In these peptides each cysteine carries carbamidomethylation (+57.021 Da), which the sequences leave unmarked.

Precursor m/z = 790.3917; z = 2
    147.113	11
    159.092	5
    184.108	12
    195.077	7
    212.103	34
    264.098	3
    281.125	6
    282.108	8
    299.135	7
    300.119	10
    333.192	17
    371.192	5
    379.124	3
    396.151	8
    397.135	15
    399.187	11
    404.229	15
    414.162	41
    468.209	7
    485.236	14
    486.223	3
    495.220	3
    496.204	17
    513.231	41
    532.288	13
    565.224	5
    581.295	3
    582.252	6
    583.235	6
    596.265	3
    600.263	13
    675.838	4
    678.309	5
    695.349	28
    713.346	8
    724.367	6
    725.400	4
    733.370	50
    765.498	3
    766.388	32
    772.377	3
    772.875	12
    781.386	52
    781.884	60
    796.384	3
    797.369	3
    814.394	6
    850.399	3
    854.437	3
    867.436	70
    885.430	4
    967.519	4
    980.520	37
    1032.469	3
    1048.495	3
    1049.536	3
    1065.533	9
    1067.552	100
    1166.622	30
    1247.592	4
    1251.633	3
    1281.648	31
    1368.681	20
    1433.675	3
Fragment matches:
147.11 y1 +K
333.19 y2 +W
404.23 y3 +A
532.29 y4 +Q
695.35 y5 +Y
766.39 y6 +A
867.44 y7 +T
980.52 y8 +L
1067.55 y9 +S
1166.62 y10 +V
1281.65 y11 +D
1368.68 y12 +S
733.37 y13^2 +P
212.10 b2 +NP
299.14 b3 +S
414.16 b4 +D
513.23 b5 +V
600.26 b6 +S
713.35 b7 +L
814.39 b8 +T
885.43 b9 +A
1048.50 b10 +Y
1247.59 b12 +QA
1433.68 b13 +W
1049.54 y9-18
675.84 y12-18^2
724.37 y13-18^2
195.08 b2-17
281.13 b3-18
282.11 b3-17
396.15 b4-18
397.14 b4-17
495.22 b5-18
496.20 b5-17
582.25 b6-18
583.24 b6-17
796.38 b8-18
797.37 b8-17
184.11 a2
485.24 a5
781.39 precursor-18^2
781.88 precursor-17^2
300.12 int(PSD)
399.19 int(PSDV)
486.22 int(PSDVS)
159.09 immonium W
Suggested sequence: NPSDVSLTAYQAWK - high, 99%
Mods: none | Elemental formula: C71H106N18O23 | Precursor error: +0.6 ppm | Matched intensity: 92% | Measured neutral mass: 1578.769 Da

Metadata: Recorded for this sample: run type: standard. The data were collected using HCD fragmentation. Source: synthetic peptides.